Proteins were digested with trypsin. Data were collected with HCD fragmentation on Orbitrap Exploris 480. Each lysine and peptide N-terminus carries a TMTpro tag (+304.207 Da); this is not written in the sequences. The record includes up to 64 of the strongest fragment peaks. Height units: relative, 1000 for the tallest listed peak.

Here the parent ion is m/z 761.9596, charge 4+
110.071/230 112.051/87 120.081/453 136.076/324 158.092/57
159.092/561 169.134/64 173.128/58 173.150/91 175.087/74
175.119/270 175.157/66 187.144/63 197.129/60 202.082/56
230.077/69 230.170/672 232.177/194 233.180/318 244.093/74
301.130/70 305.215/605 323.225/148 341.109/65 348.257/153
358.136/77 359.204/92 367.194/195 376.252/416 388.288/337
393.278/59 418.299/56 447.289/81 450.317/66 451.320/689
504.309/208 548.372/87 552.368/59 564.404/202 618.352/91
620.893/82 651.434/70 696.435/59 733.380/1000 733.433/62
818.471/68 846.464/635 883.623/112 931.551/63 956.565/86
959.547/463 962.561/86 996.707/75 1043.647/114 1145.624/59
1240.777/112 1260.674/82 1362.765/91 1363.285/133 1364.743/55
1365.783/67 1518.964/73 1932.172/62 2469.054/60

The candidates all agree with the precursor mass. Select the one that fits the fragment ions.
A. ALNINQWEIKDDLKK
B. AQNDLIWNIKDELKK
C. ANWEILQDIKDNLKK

Candidate B.

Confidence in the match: 99%
Ions assigned:
451.320  y1
883.623  y2
996.707  y3
1240.777  y5
620.893  y5²⁺
1043.647  y9²⁺
376.252  b1
504.309  b2
618.352  b3
733.380  b4
846.464  b5
959.547  b6
1145.624  b7
348.257  a1
818.471  a5
931.551  a6
202.082  int ND-CO
230.077  int ND
301.130  int WN
358.136  int QND
159.092  immonium W
305.215  tag ion